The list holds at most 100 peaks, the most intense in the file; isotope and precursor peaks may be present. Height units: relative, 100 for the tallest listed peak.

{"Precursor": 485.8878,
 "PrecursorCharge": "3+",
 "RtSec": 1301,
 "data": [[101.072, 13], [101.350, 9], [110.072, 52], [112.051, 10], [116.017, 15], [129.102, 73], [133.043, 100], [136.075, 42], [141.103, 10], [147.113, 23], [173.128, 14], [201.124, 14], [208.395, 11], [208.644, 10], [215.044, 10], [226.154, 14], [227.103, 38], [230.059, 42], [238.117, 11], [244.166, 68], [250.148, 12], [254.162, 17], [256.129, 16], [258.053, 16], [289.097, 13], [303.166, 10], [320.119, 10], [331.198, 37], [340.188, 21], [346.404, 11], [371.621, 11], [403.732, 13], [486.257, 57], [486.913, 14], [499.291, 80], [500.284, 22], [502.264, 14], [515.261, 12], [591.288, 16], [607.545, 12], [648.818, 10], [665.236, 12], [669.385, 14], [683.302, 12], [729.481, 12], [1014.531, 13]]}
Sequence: C(cam)NC(cam)QSHGIPASPK - firm
Mods: carbamidomethylation on C1 and carbamidomethylation on C3
Monoisotopic mass: 1454.6395 Da
Explained intensity: 55%
Protein: Integrin beta-1 (Itgb1, P09055)
Organism: Mus musculus
Observed mass: 1454.642 Da
Order not fixed by the main ion series: C1-N2, C3-S5, G7-I8, P9-A10
Fragment annotation: y1 +K = 147.113, y2 +P = 244.166, y3 +S = 331.198, y5 +PA = 499.291, y5 2+ = 250.148, y7 +GI = 669.385, y8 2+ +H = 403.732, y11 2+ +C(cam)QS = 591.288, y1-H2O = 129.102, y2-H2O = 226.154, y10-H2O 2+ = 502.264, b2-NH3 = 258.053, a1 = 133.043, PAS-H2O internal = 238.117, PAS internal = 256.129, C(cam)Q internal = 289.097, Q immonium = 101.072, H immonium = 110.072

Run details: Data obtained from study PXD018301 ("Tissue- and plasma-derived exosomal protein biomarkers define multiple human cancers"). The study's record names Homo sapiens and Mus musculus. Peptides were produced with trypsin as the protease. The fragments were produced by HCD.